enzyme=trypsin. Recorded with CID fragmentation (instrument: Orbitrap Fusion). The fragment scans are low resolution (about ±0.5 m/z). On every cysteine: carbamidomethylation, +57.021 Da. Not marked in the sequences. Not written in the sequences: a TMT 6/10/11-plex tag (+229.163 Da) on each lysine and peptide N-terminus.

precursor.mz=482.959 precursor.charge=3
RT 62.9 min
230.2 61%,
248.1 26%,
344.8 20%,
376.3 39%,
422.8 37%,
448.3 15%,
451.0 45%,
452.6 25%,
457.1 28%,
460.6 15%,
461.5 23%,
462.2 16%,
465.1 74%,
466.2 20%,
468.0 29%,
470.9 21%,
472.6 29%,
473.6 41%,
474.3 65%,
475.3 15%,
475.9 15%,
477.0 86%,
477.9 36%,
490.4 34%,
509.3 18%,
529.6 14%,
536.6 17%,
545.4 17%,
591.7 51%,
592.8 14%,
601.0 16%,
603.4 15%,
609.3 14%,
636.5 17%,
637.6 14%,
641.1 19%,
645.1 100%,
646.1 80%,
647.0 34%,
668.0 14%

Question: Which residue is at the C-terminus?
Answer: Lysine, written K.

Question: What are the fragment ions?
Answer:
p-H2O+++	477.0
y1	376.3
b5++	422.8
y2	490.4
b7++	536.6
y3	603.4

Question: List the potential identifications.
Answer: RVCAQINK - 0.90

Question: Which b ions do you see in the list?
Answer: b5 and b7.

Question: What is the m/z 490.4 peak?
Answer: m/z 490.4: y2, the last 2 residues (NK), charge 1+.

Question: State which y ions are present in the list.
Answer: y1, y2 and y3.